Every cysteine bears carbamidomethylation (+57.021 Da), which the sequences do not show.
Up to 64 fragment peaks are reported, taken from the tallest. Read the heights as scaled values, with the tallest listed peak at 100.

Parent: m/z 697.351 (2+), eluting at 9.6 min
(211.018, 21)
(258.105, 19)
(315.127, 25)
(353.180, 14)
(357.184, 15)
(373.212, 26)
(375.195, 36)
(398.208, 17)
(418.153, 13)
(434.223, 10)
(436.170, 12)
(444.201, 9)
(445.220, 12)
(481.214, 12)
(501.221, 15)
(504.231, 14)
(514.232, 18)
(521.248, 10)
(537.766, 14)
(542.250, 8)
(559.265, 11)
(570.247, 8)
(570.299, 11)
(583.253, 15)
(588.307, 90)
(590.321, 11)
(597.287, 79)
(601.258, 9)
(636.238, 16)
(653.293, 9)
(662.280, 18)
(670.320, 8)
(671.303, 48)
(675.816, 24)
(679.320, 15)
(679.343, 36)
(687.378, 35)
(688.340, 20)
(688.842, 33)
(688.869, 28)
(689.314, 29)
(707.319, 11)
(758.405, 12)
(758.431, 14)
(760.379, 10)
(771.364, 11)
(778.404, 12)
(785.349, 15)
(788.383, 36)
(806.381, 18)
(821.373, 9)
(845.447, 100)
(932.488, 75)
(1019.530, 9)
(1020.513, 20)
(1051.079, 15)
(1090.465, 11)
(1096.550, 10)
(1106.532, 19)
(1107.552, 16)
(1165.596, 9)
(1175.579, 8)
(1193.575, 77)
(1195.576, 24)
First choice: SISSSSSAVGSAPTR
Estimated probability: 0.99
PTMs: none | Molecular formula: C55H96N18O24 | Explained intensity: 51% | Bonds covered: 9 of 14 | Residues whose order the peaks leave open: S1-I2, G10-A12, P13-R15
Assignments: 373.212 is y3 +PTR, 588.307 is y6 +GSA, 687.378 is y7 +V, 758.405 is y8 +A, 845.447 is y9 +S, 932.488 is y10 +S, 1019.530 is y11 +S, 1106.532 is y12 +S, 1193.575 is y13 +S, 597.287 is y13^2, 707.319 is b8, 806.381 is b9 +V, 570.299 is y6-H2O, 1175.579 is y13-H2O, 357.184 is b4-H2O, 444.201 is b5-H2O, 689.314 is b8-H2O, 788.383 is b9-H2O, 679.320 is a8, 688.340 is prec-H2O^2, 688.842 is prec-NH3^2

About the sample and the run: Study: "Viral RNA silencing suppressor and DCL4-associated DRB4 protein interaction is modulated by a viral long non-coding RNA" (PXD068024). Organism: Nicotiana benthamiana. The protease used was trypsin.